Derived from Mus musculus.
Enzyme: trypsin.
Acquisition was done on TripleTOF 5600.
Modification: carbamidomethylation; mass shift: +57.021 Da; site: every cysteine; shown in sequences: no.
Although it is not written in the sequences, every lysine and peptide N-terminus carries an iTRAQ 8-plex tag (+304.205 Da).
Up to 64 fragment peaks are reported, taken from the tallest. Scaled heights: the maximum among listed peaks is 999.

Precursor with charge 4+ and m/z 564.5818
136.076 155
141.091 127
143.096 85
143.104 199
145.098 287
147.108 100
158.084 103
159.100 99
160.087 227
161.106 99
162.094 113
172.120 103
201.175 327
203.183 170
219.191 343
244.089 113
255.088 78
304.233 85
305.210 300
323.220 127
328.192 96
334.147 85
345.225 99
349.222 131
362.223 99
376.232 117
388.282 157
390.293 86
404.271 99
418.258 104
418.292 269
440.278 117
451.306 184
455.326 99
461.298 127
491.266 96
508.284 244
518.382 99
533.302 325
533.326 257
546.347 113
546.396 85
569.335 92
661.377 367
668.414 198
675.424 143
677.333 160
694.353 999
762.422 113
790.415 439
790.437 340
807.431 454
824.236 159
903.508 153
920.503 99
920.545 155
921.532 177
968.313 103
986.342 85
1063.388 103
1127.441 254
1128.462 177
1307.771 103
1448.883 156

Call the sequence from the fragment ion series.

The precursor at m/z 564.5818 with charge 4+ has a neutral mass of 2254.298 Da.

The y-ion series, read from the C-terminus, with a start of 19.018 (water plus a proton):
y ion 345.225: +326.207 = a gap, left open
y ion 508.284: +163.059 = Y
y ion 694.353: +186.069 = maybe W, or A + D, or E + G; order not shown
y ion 807.431: +113.078 = L/I
y ion 920.503: +113.072 = L/I
Last y ion to whole peptide (MH+): 1334.80 = a gap, left open

The b ions, taken from the N-terminus, build up from a proton (1.007):
b1 418.292: +417.285 = L/I with the terminal +304.21
b2 533.326: +115.034 = D
b3 661.377: +128.051 = Q
b4 790.415: +129.038 = E
b5 903.508: +113.093 = L/I
b7 1448.883: +545.375 = maybe K(+304.21) + L/I; order not shown

Given the precursor mass, the b ion at 903.508 and the y ion at 920.503 break bonds that are 432.30 apart: K(+304.21)

That gives LDQELKLL<186.069>Y<326.207>; these steps do not settle the rest. Leu and Ile weigh the same, so both are written L.

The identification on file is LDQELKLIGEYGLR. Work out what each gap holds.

186.069: GE, 186.064 by calculation
326.207: GLR, 326.207 by calculation
Total: 2254.315 Da calculated, 2254.298 Da from the precursor.

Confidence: 0.99
Matched peaks: 345.225 y3; 508.284 y4; 694.353 y6; 807.431 y7; 920.503 y8; 418.292 b1; 533.326 b2; 661.377 b3; 790.415 b4; 903.508 b5; 668.414 b6++; 1448.883 b7; 328.192 y3-NH3; 491.266 y4-NH3; 677.333 y6-NH3; 390.293 a1; 762.422 a4; 136.076 Imm-Y; 305.210 cleaved tag